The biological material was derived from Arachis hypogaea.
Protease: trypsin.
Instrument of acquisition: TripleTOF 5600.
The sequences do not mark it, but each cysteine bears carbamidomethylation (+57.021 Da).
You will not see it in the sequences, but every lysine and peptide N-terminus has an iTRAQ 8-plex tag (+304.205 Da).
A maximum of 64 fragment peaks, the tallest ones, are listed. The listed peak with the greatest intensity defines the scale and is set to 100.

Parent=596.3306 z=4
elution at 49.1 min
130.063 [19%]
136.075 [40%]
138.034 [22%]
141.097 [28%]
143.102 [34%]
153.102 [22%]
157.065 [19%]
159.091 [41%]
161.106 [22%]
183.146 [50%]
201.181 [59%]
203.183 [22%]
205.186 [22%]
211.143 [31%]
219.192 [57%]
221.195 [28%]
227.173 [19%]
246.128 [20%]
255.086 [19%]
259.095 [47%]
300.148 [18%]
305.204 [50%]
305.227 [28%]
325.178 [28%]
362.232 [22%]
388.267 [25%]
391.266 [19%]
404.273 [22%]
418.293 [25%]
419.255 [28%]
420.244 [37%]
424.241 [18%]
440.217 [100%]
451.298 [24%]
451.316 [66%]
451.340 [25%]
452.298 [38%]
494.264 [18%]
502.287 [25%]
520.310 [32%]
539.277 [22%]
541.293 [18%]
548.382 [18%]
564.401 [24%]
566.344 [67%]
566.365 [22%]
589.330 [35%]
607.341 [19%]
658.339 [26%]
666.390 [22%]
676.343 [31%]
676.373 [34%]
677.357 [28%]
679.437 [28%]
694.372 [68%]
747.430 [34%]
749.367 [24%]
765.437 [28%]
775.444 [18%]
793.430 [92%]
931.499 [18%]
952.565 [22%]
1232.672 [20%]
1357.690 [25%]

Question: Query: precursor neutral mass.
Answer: That works out to 2381.293 Da: (m/z − 1.00728) × 4.

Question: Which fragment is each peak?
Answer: imm W at 159.091 | b1 at 362.232 | a2 at 391.266 | b2 at 419.255 | internal-PIND at 440.217 | y1 at 451.316 | b3-H2O at 502.287 | b3 at 520.310 | y2 at 566.344 | b4-H2O at 589.330 | b4 at 607.341 | b5-H2O at 676.343 | y3 at 679.437 | b5 at 694.372 | a6 at 765.437 | b6 at 793.430

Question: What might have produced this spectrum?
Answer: GGTSSVPINDVVSWLDK
Match confidence: 99%

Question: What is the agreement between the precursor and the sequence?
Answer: Error in ppm: -5.0 (calculated m/z 596.3336).

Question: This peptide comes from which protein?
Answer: Glycosyltransferase (Ahy_A10g047929, A0A445B3T1), residues 272 to 288; the same sequence is also encoded elsewhere (other genes: 1).

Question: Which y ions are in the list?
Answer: y1, y2 and y3.

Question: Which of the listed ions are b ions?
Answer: b1, b2, b3, b4, b5 and b6.